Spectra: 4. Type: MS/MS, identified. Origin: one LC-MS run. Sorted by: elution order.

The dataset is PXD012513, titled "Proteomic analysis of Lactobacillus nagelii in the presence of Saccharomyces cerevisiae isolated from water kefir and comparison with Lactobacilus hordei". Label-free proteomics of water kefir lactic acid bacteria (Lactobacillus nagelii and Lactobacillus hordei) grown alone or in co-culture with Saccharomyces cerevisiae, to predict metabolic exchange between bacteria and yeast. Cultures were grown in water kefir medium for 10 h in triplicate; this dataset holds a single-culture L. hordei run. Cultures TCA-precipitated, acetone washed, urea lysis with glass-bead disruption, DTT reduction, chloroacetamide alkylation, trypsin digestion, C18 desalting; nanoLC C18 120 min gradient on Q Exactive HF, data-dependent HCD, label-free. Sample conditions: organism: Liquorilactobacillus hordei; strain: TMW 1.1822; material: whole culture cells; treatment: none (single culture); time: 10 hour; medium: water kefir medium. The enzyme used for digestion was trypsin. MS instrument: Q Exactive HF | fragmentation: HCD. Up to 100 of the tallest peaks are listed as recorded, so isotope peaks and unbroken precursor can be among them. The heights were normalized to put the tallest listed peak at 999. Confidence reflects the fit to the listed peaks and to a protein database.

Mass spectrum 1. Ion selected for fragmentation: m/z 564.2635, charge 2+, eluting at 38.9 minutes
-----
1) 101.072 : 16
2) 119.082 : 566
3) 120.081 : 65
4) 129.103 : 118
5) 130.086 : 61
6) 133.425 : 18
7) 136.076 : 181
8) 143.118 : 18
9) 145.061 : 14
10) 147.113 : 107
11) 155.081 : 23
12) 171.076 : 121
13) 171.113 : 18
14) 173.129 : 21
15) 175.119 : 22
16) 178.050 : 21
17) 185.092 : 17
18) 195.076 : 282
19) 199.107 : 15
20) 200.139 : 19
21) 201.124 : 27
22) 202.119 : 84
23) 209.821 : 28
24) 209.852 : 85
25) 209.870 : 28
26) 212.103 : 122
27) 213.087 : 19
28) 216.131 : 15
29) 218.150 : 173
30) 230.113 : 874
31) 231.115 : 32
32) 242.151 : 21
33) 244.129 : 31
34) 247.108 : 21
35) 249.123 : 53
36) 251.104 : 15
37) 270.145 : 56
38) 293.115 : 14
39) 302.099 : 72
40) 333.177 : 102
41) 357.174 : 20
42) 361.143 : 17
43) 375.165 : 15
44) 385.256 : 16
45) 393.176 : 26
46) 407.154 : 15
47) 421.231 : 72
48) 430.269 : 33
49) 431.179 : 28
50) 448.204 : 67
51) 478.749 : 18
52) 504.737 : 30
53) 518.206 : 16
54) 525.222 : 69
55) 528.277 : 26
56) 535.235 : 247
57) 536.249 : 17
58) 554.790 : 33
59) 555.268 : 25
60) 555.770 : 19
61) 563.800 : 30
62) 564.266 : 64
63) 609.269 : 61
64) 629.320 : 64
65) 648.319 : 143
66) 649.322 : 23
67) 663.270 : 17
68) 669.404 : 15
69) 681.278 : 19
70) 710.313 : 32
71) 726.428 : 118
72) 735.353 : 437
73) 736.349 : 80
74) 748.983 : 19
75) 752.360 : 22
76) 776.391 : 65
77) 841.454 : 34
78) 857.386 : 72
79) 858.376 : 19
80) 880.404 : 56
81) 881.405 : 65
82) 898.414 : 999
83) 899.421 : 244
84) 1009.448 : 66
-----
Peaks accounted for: 898.414 y8, 230.113 b2, 735.353 y7, 535.235 y5, 899.421 y8 iso1, 136.076 imm Y, 218.150 y2, 648.319 y6, 212.103 b2-18, 129.103 y1-18, 147.113 y1, 333.177 y3, 202.119 a2, 302.099 int. DDA, 448.204 y4, 1009.448 y9-17, 564.266 precursor^2, 130.086 y1-17, 880.404 y8-18, 231.115 b2 iso1, 504.737 y9-18^2, 431.179 y4-17, 201.124 y2-17, 393.176 b3, 649.322 y6 iso1, 200.139 y2-18, 213.087 b2-17, 518.206 y5-17, 101.072 imm Q, 251.104 int. YS, 375.165 b3-18
Likeliest peptide: TQYSLSDDAK, confident, 99%
Theoretical neutral mass: 1126.5142 Da
Error: -1.6 ppm
Share of listed intensity explained: 63%
Order not shown by the fragments: T1-Q2

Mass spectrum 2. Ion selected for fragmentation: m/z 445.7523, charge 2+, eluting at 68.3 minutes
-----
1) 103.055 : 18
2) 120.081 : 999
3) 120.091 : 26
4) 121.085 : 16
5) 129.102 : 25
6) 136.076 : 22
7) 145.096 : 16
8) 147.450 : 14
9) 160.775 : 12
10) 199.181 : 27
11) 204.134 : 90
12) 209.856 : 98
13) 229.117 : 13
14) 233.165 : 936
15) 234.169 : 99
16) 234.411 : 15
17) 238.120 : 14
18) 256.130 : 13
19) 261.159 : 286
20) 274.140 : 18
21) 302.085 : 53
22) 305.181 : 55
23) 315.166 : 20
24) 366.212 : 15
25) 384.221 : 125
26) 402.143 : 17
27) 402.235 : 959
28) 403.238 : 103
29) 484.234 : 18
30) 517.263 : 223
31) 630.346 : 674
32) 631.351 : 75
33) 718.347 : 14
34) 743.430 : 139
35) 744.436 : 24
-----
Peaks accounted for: 120.081 imm F, 402.235 y4, 233.165 a2, 630.346 y6, 261.159 b2, 517.263 y5, 743.430 y7, 384.221 y4-18, 403.238 y4 iso1, 234.169 a2 iso1, 204.134 y2, 631.351 y6 iso1, 305.181 y3, 129.102 y1-18, 744.436 y7 iso1, 121.085 imm F iso1, 238.120 int. PTG-18, 229.117 int. ID, 256.130 int. PTG
Likeliest peptide: FLIDPTGK, confident, 99%
Theoretical neutral mass: 889.4909 Da
Error: -1.0 ppm
Share of listed intensity explained: 92%
Order not shown by the fragments: G7-K8

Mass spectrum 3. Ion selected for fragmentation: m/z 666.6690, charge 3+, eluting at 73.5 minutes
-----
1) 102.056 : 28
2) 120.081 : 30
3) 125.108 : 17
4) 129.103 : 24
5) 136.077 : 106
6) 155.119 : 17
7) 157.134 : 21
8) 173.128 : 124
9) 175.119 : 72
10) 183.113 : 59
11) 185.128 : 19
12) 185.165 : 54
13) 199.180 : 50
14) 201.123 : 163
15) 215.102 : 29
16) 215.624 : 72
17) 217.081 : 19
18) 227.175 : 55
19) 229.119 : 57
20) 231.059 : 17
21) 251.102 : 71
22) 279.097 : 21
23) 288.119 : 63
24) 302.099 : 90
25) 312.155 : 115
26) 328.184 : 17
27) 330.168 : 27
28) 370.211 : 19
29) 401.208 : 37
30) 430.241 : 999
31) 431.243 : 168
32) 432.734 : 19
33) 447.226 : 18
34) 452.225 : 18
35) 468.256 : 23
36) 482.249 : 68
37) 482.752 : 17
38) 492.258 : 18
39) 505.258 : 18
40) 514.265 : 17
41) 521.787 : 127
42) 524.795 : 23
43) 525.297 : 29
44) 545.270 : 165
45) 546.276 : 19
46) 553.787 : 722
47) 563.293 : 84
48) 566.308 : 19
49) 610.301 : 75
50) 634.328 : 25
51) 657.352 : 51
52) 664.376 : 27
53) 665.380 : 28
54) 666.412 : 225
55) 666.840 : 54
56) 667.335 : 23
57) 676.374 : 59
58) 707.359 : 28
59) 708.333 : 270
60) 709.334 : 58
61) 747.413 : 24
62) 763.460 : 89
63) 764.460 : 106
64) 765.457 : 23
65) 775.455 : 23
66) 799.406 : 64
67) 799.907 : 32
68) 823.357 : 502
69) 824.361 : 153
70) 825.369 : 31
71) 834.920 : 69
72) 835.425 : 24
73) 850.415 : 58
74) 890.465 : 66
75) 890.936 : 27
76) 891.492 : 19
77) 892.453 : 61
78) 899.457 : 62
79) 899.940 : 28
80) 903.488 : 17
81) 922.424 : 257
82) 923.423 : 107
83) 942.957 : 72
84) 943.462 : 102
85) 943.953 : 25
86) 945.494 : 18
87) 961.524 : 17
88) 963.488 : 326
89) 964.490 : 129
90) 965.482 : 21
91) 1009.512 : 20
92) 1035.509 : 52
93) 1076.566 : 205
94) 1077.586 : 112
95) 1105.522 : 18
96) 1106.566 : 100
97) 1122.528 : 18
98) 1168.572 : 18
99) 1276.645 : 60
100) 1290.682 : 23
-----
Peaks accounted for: 430.241 y4, 553.787 y10^2, 823.357 y7, 963.488 b10, 708.333 y6, 922.424 y8, 1076.566 b11, 431.243 y4 iso1, 545.270 y5, 201.123 b2, 824.361 y7 iso1, 964.490 b10 iso1, 173.128 a2, 312.155 b3-18, 923.423 y8 iso1, 136.077 imm Y, 943.462 y18^2 iso1, 563.293 int. PSHGLA, 215.624 y4^2, 942.957 y18^2, 175.119 y1, 251.102 int. DY-28, 834.920 y16^2, 482.249 b10^2, 799.406 y15^2, 288.119 int. SEA, 892.453 b9, 1276.645 y12, 183.113 b2-18, 709.334 y6 iso1, 1035.509 y9, 401.208 b4, 799.907 y15^2 iso1, 825.369 y7 iso2, 215.102 int. VD, 707.359 y13^2, 102.056 imm E, 330.168 b3, 890.936 y17-17^2, 835.425 y16^2 iso1, 1290.682 b13, 279.097 int. DY, 157.134 int. LA-28, 185.128 int. LA, 217.081 int. SE, 546.276 y5 iso1, 492.258 int. PSHGL, 482.752 b10^2 iso1
Likeliest peptide: LSEAPSHGLAIVDYDPASR, confident, 99%
Theoretical neutral mass: 1996.9854 Da
Error: -0.1 ppm
Share of listed intensity explained: 73%
Order not shown by the fragments: P5-S6, G8-L9, P16-S18

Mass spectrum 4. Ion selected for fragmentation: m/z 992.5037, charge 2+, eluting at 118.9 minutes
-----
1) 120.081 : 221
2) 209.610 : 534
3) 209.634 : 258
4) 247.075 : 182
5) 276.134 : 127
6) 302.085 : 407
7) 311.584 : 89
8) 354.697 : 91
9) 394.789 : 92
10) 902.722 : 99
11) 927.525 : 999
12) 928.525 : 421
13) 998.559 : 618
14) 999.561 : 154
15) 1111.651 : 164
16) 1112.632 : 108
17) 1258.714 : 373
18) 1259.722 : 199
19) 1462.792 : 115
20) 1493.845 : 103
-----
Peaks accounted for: 927.525 y9, 998.559 y10, 928.525 y9 iso1, 1258.714 y12, 120.081 imm F, 1259.722 y12 iso1, 247.075 b2, 1111.651 y11, 999.561 y10 iso1, 276.134 int. FQ, 1462.792 y14
Likeliest peptide: DMFQGFFLAPNVTANAIK, fairly confident, 90%
Theoretical neutral mass: 1982.9924 Da
Error: +0.2 ppm
Share of listed intensity explained: 67%
Order not shown by the fragments: D1-M2, F3-Q4, G5-F6, P10-K18